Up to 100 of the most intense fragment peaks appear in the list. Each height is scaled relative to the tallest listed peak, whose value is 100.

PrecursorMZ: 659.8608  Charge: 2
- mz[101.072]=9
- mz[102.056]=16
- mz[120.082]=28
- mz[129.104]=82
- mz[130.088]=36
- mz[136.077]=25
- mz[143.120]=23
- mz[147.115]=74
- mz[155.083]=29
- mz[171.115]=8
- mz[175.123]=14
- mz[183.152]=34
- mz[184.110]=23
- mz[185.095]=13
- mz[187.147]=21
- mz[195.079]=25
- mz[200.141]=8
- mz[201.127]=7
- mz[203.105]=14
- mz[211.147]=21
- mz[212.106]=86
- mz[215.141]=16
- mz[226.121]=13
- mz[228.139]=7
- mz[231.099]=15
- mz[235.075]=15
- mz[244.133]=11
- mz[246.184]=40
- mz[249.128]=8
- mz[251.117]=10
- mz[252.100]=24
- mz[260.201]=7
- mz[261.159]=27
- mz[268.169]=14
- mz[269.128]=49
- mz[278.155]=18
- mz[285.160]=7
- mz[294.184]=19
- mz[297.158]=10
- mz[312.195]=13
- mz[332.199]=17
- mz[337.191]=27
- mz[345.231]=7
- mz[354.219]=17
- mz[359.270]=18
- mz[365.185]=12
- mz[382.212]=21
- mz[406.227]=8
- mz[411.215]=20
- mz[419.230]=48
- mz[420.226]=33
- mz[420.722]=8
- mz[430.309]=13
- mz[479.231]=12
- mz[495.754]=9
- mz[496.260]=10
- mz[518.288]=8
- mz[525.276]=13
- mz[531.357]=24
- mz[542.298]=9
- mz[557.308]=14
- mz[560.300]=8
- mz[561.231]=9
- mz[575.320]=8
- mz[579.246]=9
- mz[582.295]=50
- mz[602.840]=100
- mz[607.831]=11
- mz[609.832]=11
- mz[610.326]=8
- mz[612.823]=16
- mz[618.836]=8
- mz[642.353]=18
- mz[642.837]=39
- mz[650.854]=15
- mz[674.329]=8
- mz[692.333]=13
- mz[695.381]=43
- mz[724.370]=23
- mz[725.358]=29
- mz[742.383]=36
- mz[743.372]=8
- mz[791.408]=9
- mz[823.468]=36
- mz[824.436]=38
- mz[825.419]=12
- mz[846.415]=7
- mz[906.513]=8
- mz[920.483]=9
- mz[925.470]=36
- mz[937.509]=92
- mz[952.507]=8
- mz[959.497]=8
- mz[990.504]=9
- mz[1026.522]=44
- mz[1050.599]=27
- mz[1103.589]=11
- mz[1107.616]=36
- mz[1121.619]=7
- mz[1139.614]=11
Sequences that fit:
1) NPGINYETALVK (very high)
Modified residues: none | Precursor error: +10.7 ppm
Ions assigned:
- immonium E, 102.056
- y1-H2O, 129.104
- y1-NH3, 130.088
- immonium Y, 136.077
- y1, 147.115
- a2, 184.110
- b2-NH3, 195.079
- b2, 212.106
- y2, 246.184
- b3-H2O, 251.117
- b3-NH3, 252.100
- internal PGI, 268.169
- b3, 269.128
- internal GIN, 285.160
- a4, 354.219
- y3, 359.270
- b4-NH3, 365.185
- b4, 382.212
- y4, 430.309
- b5-NH3, 479.231
- b5, 496.260
- y5, 531.357
- y11²⁺, 602.840
- prec-H2O²⁺, 650.854
- y7, 823.468
- y8-NH3, 920.483
- y8, 937.509
- y9, 1050.599
- y10, 1107.616

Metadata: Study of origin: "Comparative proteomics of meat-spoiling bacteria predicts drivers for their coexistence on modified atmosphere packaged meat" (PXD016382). Conditions of this sample: material: bacterial cells; medium: meat simulation medium; time: exponential growth phase. The sample was digested using trypsin. Instrument: Q Exactive HF-X; fragmentation: HCD.